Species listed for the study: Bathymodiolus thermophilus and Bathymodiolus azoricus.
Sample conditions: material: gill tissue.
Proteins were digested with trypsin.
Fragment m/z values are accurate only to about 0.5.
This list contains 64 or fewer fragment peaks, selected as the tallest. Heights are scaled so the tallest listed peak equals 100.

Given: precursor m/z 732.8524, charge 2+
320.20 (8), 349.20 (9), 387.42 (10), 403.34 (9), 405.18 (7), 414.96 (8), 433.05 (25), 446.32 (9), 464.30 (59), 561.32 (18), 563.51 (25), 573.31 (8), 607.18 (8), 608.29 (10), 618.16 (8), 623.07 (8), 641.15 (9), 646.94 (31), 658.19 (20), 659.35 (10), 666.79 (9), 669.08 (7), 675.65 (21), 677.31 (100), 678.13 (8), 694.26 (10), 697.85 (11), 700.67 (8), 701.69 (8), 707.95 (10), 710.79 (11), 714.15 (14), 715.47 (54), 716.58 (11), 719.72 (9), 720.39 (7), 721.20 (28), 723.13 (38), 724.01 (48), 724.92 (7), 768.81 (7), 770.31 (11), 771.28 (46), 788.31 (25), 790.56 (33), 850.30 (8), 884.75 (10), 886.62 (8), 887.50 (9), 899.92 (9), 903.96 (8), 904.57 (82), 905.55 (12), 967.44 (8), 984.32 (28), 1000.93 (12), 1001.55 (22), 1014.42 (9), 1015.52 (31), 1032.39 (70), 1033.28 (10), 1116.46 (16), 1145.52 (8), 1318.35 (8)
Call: GDFIQNLNVDSDK
Conf.: 99%
Next best: n/a
Chemical formula: C62H97N17O24
Monoisotopic mass: 1463.6892 Da
Bonds covered: 9 of 12
Ion assignments: {"y6": 677.31, "y8": 904.57, "y9": 1032.39, "y4": 464.30, "precursor-H2O(2+)": 724.01, "y7": 790.56, "y11(2+)": 646.94, "b7": 788.31, "b4": 433.05, "y5": 563.51, "b9": 1001.55, "b6-NH3": 658.19, "b5": 561.32, "b10": 1116.46, "y8 iso1": 905.55, "b7-H2O": 770.31, "b6-NH3 iso1": 659.35, "y9 iso1": 1033.28, "y3": 349.20, "y8-NH3": 887.50, "y4-H2O": 446.32, "y10": 1145.52, "y10(2+)": 573.31, "b3": 320.20, "y6 iso1": 678.13, "y8-H2O": 886.62, "a4": 405.18}